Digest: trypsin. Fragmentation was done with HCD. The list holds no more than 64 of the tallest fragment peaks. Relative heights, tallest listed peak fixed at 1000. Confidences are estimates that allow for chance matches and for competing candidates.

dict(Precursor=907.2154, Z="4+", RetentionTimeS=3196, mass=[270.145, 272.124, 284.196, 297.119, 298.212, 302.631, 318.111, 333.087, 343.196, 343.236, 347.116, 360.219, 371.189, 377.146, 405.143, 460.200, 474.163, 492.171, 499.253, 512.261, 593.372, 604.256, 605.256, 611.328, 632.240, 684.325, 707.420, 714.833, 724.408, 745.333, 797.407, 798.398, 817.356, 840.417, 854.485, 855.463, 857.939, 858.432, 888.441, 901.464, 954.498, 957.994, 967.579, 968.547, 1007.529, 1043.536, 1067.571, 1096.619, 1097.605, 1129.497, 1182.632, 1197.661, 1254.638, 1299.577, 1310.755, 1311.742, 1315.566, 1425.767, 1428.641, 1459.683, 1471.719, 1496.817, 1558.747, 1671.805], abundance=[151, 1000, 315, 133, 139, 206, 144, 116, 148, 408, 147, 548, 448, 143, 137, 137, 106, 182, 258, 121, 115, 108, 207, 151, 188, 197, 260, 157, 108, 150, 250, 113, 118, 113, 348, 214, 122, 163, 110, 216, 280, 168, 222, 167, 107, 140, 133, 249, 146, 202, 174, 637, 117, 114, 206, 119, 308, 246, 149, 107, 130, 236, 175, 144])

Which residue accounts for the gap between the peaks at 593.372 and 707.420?
A gap of 114.048 fits asparagine (N), residue mass 114.043.

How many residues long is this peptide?
It has 33 residues.

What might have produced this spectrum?
GDVVQGQLGDC[+57.0215]WLLAVISSMADITELFNHIVPK (confident)

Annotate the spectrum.
272.124 b3; 284.196 int(LAV); 298.212 int(LLA); 318.111 int(MAD); 333.087 int(GDC[+57.0215]); 343.196 a4; 343.236 y3; 347.116 int(C[+57.0215]W); 371.189 b4; 377.146 int(SSMA); 405.143 int(SMAD); 460.200 int(C[+57.0215]WL); 499.253 b5; 512.261 int(LFNH); 593.372 y5; 684.325 b7; 707.420 y6; 797.407 b8; 854.485 y7; 857.939 y15++; 901.464 y16++; 957.994 y17++; 967.579 y8; 1007.529 y18++; 1096.619 y9; 1129.497 b11; 1197.661 y10; 1310.755 y11; 1315.566 b12; 1425.767 y12; 1428.641 b13; 1496.817 y13

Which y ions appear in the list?
y3, y5, y6, y7, y8, y9, y10, y11, y12, y13, y15, y16, y17 and y18.

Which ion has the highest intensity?
m/z 272.124 represents b3, namely the first 3 residues (GDV), charge 1+.